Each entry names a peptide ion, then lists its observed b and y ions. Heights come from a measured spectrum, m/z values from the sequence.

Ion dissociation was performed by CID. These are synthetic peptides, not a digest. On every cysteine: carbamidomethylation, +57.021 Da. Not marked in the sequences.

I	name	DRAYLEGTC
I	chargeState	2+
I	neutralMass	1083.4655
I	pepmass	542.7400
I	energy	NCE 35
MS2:
1) 179.05 (Intensität 34.0) y1+
2) 272.14 (Intensität 8.0) b2+
3) 280.10 (Intensität 12.0) y2+
4) 337.12 (Intensität 39.0) y3+
5) 343.17 (Intensität 5.0) b3+
6) 403.20 (Intensität 2.0) b7++
7) 453.72 (Intensität 50.0) b8++
8) 466.16 (Intensität 36.0) y4+
9) 485.23 (Intensität 14.0) y8++
10) 506.24 (Intensität 35.0) b4+
11) 579.24 (Intensität 26.0) y5+
12) 619.32 (Intensität 60.0) b5+
13) 742.31 (Intensität 6.0) y6+
14) 748.36 (Intensität 100.0) b6+
15) 805.38 (Intensität 15.0) b7+
16) 813.34 (Intensität 10.0) y7+
17) 906.43 (Intensität 82.0) b8+
//

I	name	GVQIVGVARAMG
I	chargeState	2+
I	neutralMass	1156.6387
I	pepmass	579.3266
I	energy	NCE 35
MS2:
1) 207.08 (Intensität 8.7) y2+
2) 278.12 (Intensität 13.0) y3+
3) 285.16 (Intensität 21.7) b3+
4) 398.24 (Intensität 39.1) b4+
5) 434.22 (Intensität 34.8) y4+
6) 440.77 (Intensität 21.7) b9++
7) 476.29 (Intensität 78.3) b10++
8) 497.31 (Intensität 78.3) b5+
9) 501.28 (Intensität 13.0) y10++
10) 505.26 (Intensität 39.1) y5+
11) 541.81 (Intensität 100.0) b11++
12) 550.82 (Intensität 100.0) y11++
13) 554.33 (Intensität 13.0) b6+
14) 604.32 (Intensität 8.7) y6+
15) 653.40 (Intensität 26.1) b7+
16) 661.35 (Intensität 91.3) y7+
17) 724.44 (Intensität 34.8) b8+
18) 760.41 (Intensität 13.0) y8+
19) 873.50 (Intensität 4.3) y9+
20) 880.54 (Intensität 43.5) b9+
21) 951.57 (Intensität 91.3) b10+
//

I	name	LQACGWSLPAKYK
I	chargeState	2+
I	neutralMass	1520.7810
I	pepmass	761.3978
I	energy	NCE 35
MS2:
1) 242.15 (Intensität 14.0) b2+
2) 310.18 (Intensität 12.0) y2+
3) 313.19 (Intensität 8.0) b3+
4) 360.23 (Intensität 2.0) y6++
5) 403.74 (Intensität 2.0) y7++
6) 438.27 (Intensität 7.0) y3+
7) 473.22 (Intensität 8.0) b4+
8) 496.78 (Intensität 2.0) y8++
9) 509.31 (Intensität 6.0) y4+
10) 525.29 (Intensität 5.0) y9++
11) 530.24 (Intensität 3.0) b5+
12) 605.31 (Intensität 15.0) y10++
13) 606.36 (Intensität 100.0) y5+
14) 640.83 (Intensität 87.0) y11++
15) 688.34 (Intensität 9.0) b12++
16) 704.86 (Intensität 14.0) y12++
17) 716.32 (Intensität 18.0) b6+
18) 719.45 (Intensität 28.0) y6+
19) 803.35 (Intensität 5.0) b7+
20) 806.48 (Intensität 56.0) y7+
21) 916.43 (Intensität 22.0) b8+
22) 992.56 (Intensität 20.0) y8+
23) 1049.58 (Intensität 41.0) y9+
24) 1084.52 (Intensität 4.0) b10+
25) 1209.61 (Intensität 26.0) y10+
26) 1212.62 (Intensität 6.0) b11+
27) 1280.65 (Intensität 53.0) y11+
28) 1375.68 (Intensität 8.0) b12+
//

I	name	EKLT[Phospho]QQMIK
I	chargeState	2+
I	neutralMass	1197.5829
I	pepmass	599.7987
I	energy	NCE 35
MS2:
1) 258.14 (Intensität 11.0) b2+
2) 260.20 (Intensität 24.0) y2+
3) 276.63 (Intensität 11.0) b4++
4) 324.18 (Intensität 20.0) y5++
5) 340.65 (Intensität 21.0) b5++
6) 371.23 (Intensität 100.0) b3+
7) 391.24 (Intensität 26.0) y3+
8) 404.68 (Intensität 3.0) b6++
9) 414.69 (Intensität 21.0) y6++
10) 470.20 (Intensität 14.0) b7++
11) 471.23 (Intensität 22.0) y7++
12) 519.30 (Intensität 83.0) y4+
13) 526.75 (Intensität 22.0) b8++
14) 535.28 (Intensität 67.0) y8++
15) 552.24 (Intensität 33.0) b4+
16) 647.35 (Intensität 54.0) y5+
17) 680.30 (Intensität 10.0) b5+
18) 808.36 (Intensität 10.0) b6+
19) 828.37 (Intensität 28.0) y6+
20) 939.40 (Intensität 9.0) b7+
21) 941.45 (Intensität 24.0) y7+
22) 1052.48 (Intensität 25.0) b8+
23) 1069.55 (Intensität 2.0) y8+
//

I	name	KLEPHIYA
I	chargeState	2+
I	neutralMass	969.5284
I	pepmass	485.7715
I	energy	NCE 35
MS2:
1) 234.64 (Intensität 4.0) b4++
2) 242.19 (Intensität 4.0) b2+
3) 253.12 (Intensität 44.0) y2+
4) 303.17 (Intensität 9.0) b5++
5) 359.72 (Intensität 37.0) b6++
6) 366.20 (Intensität 6.0) y3+
7) 371.23 (Intensität 21.0) b3+
8) 421.72 (Intensität 3.0) y7++
9) 441.25 (Intensität 100.0) b7++
10) 468.28 (Intensität 39.0) b4+
11) 503.26 (Intensität 3.0) y4+
12) 600.31 (Intensität 30.0) y5+
13) 605.34 (Intensität 30.0) b5+
14) 718.42 (Intensität 63.0) b6+
15) 729.36 (Intensität 7.0) y6+
16) 842.44 (Intensität 14.0) y7+
//

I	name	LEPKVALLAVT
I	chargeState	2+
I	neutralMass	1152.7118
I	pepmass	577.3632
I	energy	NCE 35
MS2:
1) 219.13 (Intensität 6.0) y2+
2) 243.13 (Intensität 15.0) b2+
3) 284.18 (Intensität 2.0) b5++
4) 290.17 (Intensität 3.0) y3+
5) 340.19 (Intensität 1.0) b3+
6) 403.26 (Intensität 5.0) y4+
7) 407.77 (Intensität 2.0) y8++
8) 432.78 (Intensität 5.0) b8++
9) 456.30 (Intensität 46.0) y9++
10) 468.28 (Intensität 65.0) b4+
11) 516.34 (Intensität 5.0) y5+
12) 517.83 (Intensität 100.0) b10++
13) 520.82 (Intensität 25.0) y10++
14) 567.35 (Intensität 1.0) b5+
15) 638.39 (Intensität 10.0) b6+
16) 686.44 (Intensität 1.0) y7+
17) 751.47 (Intensität 12.0) b7+
18) 814.54 (Intensität 2.0) y8+
19) 864.56 (Intensität 15.0) b8+
20) 911.59 (Intensität 32.0) y9+
21) 935.59 (Intensität 44.0) b9+
22) 1034.66 (Intensität 5.0) b10+
23) 1040.64 (Intensität 3.0) y10+
//

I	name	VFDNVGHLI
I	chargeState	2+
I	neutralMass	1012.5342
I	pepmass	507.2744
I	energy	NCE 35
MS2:
1) 220.14 (Intensität 6.0) y4++
2) 245.19 (Intensität 16.0) y2+
3) 247.14 (Intensität 28.0) b2+
4) 326.69 (Intensität 2.0) y6++
5) 362.17 (Intensität 12.0) b3+
6) 382.24 (Intensität 12.0) y3+
7) 384.21 (Intensität 4.0) y7++
8) 385.19 (Intensität 8.0) b7++
9) 439.27 (Intensität 70.0) y4+
10) 441.73 (Intensität 44.0) b8++
11) 457.74 (Intensität 12.0) y8++
12) 476.21 (Intensität 96.0) b4+
13) 538.33 (Intensität 12.0) y5+
14) 575.28 (Intensität 30.0) b5+
15) 632.30 (Intensität 2.0) b6+
16) 652.38 (Intensität 24.0) y6+
17) 767.40 (Intensität 100.0) y7+
18) 769.36 (Intensität 34.0) b7+
19) 882.45 (Intensität 24.0) b8+
20) 914.47 (Intensität 10.0) y8+
//

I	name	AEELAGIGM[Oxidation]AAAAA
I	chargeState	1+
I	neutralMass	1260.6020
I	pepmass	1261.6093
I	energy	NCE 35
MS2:
1) 578.26 (Intensität 5.0) y7+
2) 684.36 (Intensität 1.0) b7+
3) 741.38 (Intensität 3.0) b8+
4) 748.37 (Intensität 6.0) y9+
5) 819.40 (Intensität 5.0) y10+
6) 888.41 (Intensität 5.0) b9+
7) 932.49 (Intensität 3.0) y11+
8) 959.45 (Intensität 12.0) b10+
9) 1030.49 (Intensität 23.0) b11+
10) 1101.52 (Intensität 55.0) b12+
11) 1172.56 (Intensität 100.0) b13+
12) 1190.57 (Intensität 1.0) y13+
//

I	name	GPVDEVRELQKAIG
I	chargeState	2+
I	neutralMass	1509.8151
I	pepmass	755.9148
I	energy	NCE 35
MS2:
1) 369.18 (Intensität 2.0) b4+
2) 388.26 (Intensität 3.0) y4+
3) 441.72 (Intensität 3.0) b8++
4) 498.22 (Intensität 3.0) b5+
5) 516.31 (Intensität 2.0) y5+
6) 562.29 (Intensität 4.0) b10++
7) 571.83 (Intensität 3.0) y10++
8) 597.29 (Intensität 2.0) b6+
9) 626.34 (Intensität 8.0) b11++
10) 629.40 (Intensität 4.0) y6+
11) 661.86 (Intensität 100.0) b12++
12) 718.40 (Intensität 90.0) b13++
13) 727.40 (Intensität 11.0) y13++
14) 882.43 (Intensität 5.0) b8+
15) 914.54 (Intensität 2.0) y8+
16) 995.52 (Intensität 15.0) b9+
17) 1013.61 (Intensität 2.0) y9+
18) 1123.57 (Intensität 29.0) b10+
19) 1142.65 (Intensität 2.0) y10+
20) 1251.67 (Intensität 4.0) b11+
//

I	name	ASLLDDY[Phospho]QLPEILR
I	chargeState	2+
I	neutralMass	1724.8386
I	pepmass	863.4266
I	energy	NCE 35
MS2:
1) 272.16 (Intensität 1.0) b3+
2) 288.20 (Intensität 4.0) y2+
3) 385.24 (Intensität 2.0) b4+
4) 401.29 (Intensität 4.0) y3+
5) 500.27 (Intensität 2.0) b5+
6) 530.33 (Intensität 2.0) y4+
7) 615.30 (Intensität 1.0) b6+
8) 627.38 (Intensität 100.0) y5+
9) 671.31 (Intensität 2.0) y10++
10) 727.85 (Intensität 7.0) y11++
11) 740.47 (Intensität 14.0) y6+
12) 784.39 (Intensität 6.0) y12++
13) 827.91 (Intensität 4.0) y13++
14) 868.53 (Intensität 2.0) y7+
15) 986.39 (Intensität 8.0) b8+
16) 1099.47 (Intensität 35.0) b9+
17) 1111.55 (Intensität 7.0) y8+
18) 1226.58 (Intensität 12.0) y9+
19) 1325.57 (Intensität 2.0) b11+
20) 1341.61 (Intensität 24.0) y10+
21) 1438.65 (Intensität 5.0) b12+
22) 1454.69 (Intensität 2.0) y11+
23) 1551.73 (Intensität 3.0) b13+
//

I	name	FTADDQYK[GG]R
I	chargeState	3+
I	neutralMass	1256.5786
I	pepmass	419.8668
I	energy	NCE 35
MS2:
1) 175.12 (Intensität 6.0) y1+
2) 209.13 (Intensität 2.0) y2++
3) 249.12 (Intensität 24.0) b2+
4) 290.66 (Intensität 8.0) y3++
5) 320.16 (Intensität 1.0) b3+
6) 354.69 (Intensität 9.0) y4++
7) 412.21 (Intensität 10.0) y5++
8) 417.26 (Intensität 1.0) y2+
9) 435.19 (Intensität 5.0) b4+
10) 469.72 (Intensität 8.0) y6++
11) 505.24 (Intensität 100.0) y7++
12) 542.24 (Intensität 2.0) b8++
13) 550.21 (Intensität 9.0) b5+
14) 555.76 (Intensität 41.0) y8++
15) 580.32 (Intensität 24.0) y3+
16) 678.27 (Intensität 8.0) b6+
17) 708.38 (Intensität 1.0) y4+
18) 823.41 (Intensität 1.0) y5+
//

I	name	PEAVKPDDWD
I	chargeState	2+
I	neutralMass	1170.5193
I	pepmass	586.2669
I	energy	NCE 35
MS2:
1) 227.10 (Intensität 17.0) b2+
2) 263.16 (Intensität 4.0) b5++
3) 298.14 (Intensität 13.0) b3+
4) 311.68 (Intensität 2.0) b6++
5) 320.12 (Intensität 7.0) y2+
6) 369.20 (Intensität 11.0) b7++
7) 397.21 (Intensität 25.0) b4+
8) 426.71 (Intensität 6.0) b8++
9) 435.15 (Intensität 5.0) y3+
10) 437.70 (Intensität 4.0) y7++
11) 473.22 (Intensität 9.0) y8++
12) 519.75 (Intensität 100.0) b9++
13) 525.30 (Intensität 14.0) b5+
14) 537.74 (Intensität 11.0) y9++
15) 550.18 (Intensität 16.0) y4+
16) 622.36 (Intensität 5.0) b6+
17) 647.23 (Intensität 28.0) y5+
18) 737.38 (Intensität 10.0) b7+
19) 775.33 (Intensität 24.0) y6+
20) 852.41 (Intensität 17.0) b8+
21) 874.39 (Intensität 14.0) y7+
22) 945.43 (Intensität 46.0) y8+
23) 1038.49 (Intensität 4.0) b9+
24) 1074.47 (Intensität 9.0) y9+
//

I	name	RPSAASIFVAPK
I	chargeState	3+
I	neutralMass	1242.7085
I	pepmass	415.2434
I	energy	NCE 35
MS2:
1) 147.11 (Intensität 3.7) y1+
2) 171.10 (Intensität 1.2) b3++
3) 207.64 (Intensität 4.9) y4++
4) 242.14 (Intensität 6.2) b5++
5) 244.17 (Intensität 37.0) y2+
6) 254.16 (Intensität 3.7) b2+
7) 281.17 (Intensität 43.2) y5++
8) 285.65 (Intensität 17.3) b6++
9) 315.20 (Intensität 30.9) y3+
10) 337.72 (Intensität 16.1) y6++
11) 341.19 (Intensität 2.5) b3+
12) 342.20 (Intensität 46.9) b7++
13) 381.23 (Intensität 18.5) y7++
14) 414.27 (Intensität 2.5) y4+
15) 465.26 (Intensität 42.0) b9++
16) 483.27 (Intensität 18.5) b5+
17) 495.78 (Intensität 3.7) y10++
18) 500.78 (Intensität 39.5) b10++
19) 544.31 (Intensität 1.2) y11++
20) 549.31 (Intensität 9.9) b11++
21) 561.34 (Intensität 100.0) y5+
22) 570.30 (Intensität 25.9) b6+
23) 674.42 (Intensität 8.6) y6+
24) 683.38 (Intensität 27.1) b7+
25) 761.46 (Intensität 3.7) y7+
26) 830.45 (Intensität 2.5) b8+
//

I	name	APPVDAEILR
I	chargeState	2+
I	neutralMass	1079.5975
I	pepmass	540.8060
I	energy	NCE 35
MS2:
1) 169.10 (Intensität 9.0) b2+
2) 266.15 (Intensität 2.0) b3+
3) 288.20 (Intensität 2.0) y2+
4) 365.22 (Intensität 4.0) b4+
5) 401.29 (Intensität 2.0) y3+
6) 456.76 (Intensität 44.0) y8++
7) 480.25 (Intensität 4.0) b5+
8) 505.29 (Intensität 50.0) y9++
9) 530.33 (Intensität 3.0) y4+
10) 551.28 (Intensität 1.0) b6+
11) 601.37 (Intensität 6.0) y5+
12) 680.33 (Intensität 1.0) b7+
13) 716.39 (Intensität 11.0) y6+
14) 793.41 (Intensität 2.0) b8+
15) 815.46 (Intensität 5.0) y7+
16) 906.49 (Intensität 2.0) b9+
17) 912.51 (Intensität 100.0) y8+
//